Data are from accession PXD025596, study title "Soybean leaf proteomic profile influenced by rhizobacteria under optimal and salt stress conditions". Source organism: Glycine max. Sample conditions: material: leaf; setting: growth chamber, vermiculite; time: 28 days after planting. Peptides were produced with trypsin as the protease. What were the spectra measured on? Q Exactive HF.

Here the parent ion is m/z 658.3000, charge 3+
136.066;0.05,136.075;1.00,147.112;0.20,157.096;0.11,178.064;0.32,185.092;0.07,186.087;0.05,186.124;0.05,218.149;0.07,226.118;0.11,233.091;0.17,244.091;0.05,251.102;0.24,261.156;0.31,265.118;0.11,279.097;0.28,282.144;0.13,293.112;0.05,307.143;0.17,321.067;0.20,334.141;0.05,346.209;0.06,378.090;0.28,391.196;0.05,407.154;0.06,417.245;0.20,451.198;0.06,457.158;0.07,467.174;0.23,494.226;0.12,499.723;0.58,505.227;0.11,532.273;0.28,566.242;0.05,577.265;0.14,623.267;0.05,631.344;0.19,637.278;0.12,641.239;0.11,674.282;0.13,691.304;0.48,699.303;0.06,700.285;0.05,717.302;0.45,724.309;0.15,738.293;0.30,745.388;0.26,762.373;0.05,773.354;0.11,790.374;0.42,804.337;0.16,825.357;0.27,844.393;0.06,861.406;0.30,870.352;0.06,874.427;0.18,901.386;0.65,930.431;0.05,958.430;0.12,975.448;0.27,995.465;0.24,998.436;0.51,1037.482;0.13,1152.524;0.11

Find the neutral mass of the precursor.
In daltons, 1971.878, from (m/z − 1.00728) × 3.

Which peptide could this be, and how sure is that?
* KFDGENVANPPSPDEDNK - confident, 99%

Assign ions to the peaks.
147.112  y_1
261.156  y_2
505.227  y_4
717.302  y_6
804.337  y_7
901.386  y_8
451.198  y_8 2+
998.436  y_9
499.723  y_9 2+
391.196  b_3
577.265  b_5
691.304  b_6
790.374  b_7
861.406  b_8
975.448  b_9
699.303  y_6-H2O
700.285  y_6-NH3
674.282  b_6-NH3
773.354  b_7-NH3
844.393  b_8-NH3
958.430  b_9-NH3
1152.524  b_11-NH3
762.373  a_7
157.096  internal PS-CO
185.092  internal PS
186.087  internal AN
244.091  internal EN
282.144  internal PPS
457.158  internal PDED
494.226  internal PPSPD
623.267  internal PPSPDE
641.239  internal PSPDED

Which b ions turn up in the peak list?
b3, b5, b6, b7, b8 and b9.

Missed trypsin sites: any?
The enzyme failed to cut after K1, giving a count of 1.

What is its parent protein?
Superoxide dismutase [Fe], chloroplastic (SODB, P28759), residues 161 to 178 (not unique: other genes encoding it, 1).

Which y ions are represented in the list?
y1, y2, y4, y6, y7, y8 and y9.